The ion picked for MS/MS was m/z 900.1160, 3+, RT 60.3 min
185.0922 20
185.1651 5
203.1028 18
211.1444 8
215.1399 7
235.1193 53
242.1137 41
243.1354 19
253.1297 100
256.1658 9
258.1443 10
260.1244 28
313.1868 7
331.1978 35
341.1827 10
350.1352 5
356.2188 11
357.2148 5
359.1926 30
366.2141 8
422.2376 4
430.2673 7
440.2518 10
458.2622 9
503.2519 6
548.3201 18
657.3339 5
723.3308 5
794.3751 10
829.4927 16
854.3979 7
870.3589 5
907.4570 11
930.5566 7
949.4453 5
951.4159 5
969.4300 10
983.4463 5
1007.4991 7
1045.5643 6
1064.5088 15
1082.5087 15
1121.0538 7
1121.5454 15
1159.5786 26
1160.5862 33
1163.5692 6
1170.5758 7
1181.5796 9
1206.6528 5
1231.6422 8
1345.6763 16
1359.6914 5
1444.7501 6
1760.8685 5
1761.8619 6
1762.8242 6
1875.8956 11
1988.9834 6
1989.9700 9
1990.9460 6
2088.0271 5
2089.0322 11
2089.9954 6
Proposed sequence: TTGVVLDSGDGVTHTVPIYEGYALPH
Confidence: probable
Modifications: none
Calculated mass: 2697.3286 Da
Explained intensity: 62%
Bonds covered: 11 of 25
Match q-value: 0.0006
Neutral mass: 2697.326 Da
Marked peaks: 253.1297: y2; 366.2141: y3; 657.3339: y6; 949.4453: y8; 1159.5786: y10; 1359.6914: y12; 1064.5088: y20++; 1121.0538: y21++; 1170.5758: y22++; 203.1028: b2; 260.1244: b3; 359.1926: b4; 458.2622: b5; 235.1193: y2-H2O; 185.0922: b2-H2O; 242.1137: b3-H2O; 341.1827: b4-H2O; 440.2518: b5-H2O; 331.1978: a4; 430.2673: a5; 211.1444: int. PI; 256.1658: int. GVV; 258.1443: int. TGV; 350.1352: int. YEG; 357.2148: int. TGVV; 503.2519: int. PIYE; 723.3308: int. PIYEGY; 1160.5862: y10 isotope

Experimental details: The protease used was trypsin. Peptides were fragmented with HCD.